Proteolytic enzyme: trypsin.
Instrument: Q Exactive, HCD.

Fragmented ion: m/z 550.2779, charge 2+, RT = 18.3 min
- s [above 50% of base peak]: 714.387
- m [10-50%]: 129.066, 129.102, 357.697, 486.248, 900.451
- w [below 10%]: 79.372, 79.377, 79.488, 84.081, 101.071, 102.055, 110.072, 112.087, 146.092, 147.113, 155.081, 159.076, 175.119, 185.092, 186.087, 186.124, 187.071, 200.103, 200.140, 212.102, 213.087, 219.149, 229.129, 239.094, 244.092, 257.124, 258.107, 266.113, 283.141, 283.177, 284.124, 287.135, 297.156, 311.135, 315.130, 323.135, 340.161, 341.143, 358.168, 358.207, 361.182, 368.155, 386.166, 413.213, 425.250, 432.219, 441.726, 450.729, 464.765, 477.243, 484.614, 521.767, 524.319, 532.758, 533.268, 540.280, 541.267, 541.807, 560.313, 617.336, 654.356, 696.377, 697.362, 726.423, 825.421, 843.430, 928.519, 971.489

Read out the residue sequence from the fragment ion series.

The uncharged mass of the precursor at m/z 550.2779 (2+) is 1098.541 Da.

y series read C-terminus first; origin at water plus a proton (19.018):
y1 175.119: +156.101 = R
y 361.182: +186.063 = possibly W, or A + D, or E + G (order not shown)
y 432.219: +71.037 = A
y 560.313: +128.094 = K
y 617.336: +57.023 = G
y 714.387: +97.051 = P
y 843.430: +129.043 = E
y 900.451: +57.021 = G
y 971.489: +71.038 = A
Step from the last y ion to MH+: 128.06 = possibly Q, or A + G (order not shown)

b ions in order from the N-terminus, measured from a proton (1.007):
b 129.066: +128.059 = possibly Q, or A + G (order not shown)
b 200.103: +71.037 = A
b 257.124: +57.021 = G
b 386.166: +129.042 = E

Combined: (128.059 Da)AGEPGKA(186.063 Da)R. These steps give only the mass of each gap.

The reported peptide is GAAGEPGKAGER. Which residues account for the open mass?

128.059 Da is GA, whose residues add up to 128.059.
186.063 Da is GE, whose residues add up to 186.064.
Its calculated mass is 1098.542 Da, and the precursor gives 1098.541.

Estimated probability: 0.99
Fragment ions: {"714.39": "y7+", "357.70": "y7++", "486.25": "y10++", "129.07": "b2+", "900.45": "y9+", "200.10": "b3+", "175.12": "y1+", "155.08": "internal PG", "257.12": "b4+", "450.73": "y9++", "258.11": "internal AGE", "187.07": "internal GE", "432.22": "y4+", "413.21": "y8-H2O++", "368.16": "b5-H2O+", "101.07": "a2+", "617.34": "y6+", "284.12": "internal GEP", "386.17": "b5+", "84.08": "immonium K-NH3", "358.17": "a5+", "971.49": "y10+", "843.43": "y8+", "229.13": "a4+", "283.18": "internal PGK", "361.18": "y3+", "341.14": "internal GEPG", "697.36": "y7-NH3+", "521.77": "y11++", "541.27": "precursor-H2O++", "102.06": "immonium E", "266.11": "internal GEP-H2O", "477.24": "y10-H2O++", "560.31": "y5+", "540.28": "internal PGKAGE", "287.14": "y2-NH3+", "112.09": "immonium R-NH3", "186.12": "internal GK", "825.42": "y8-H2O+", "696.38": "y7-H2O+", "200.14": "internal KA", "159.08": "internal GE-CO", "441.73": "y9-H2O++"}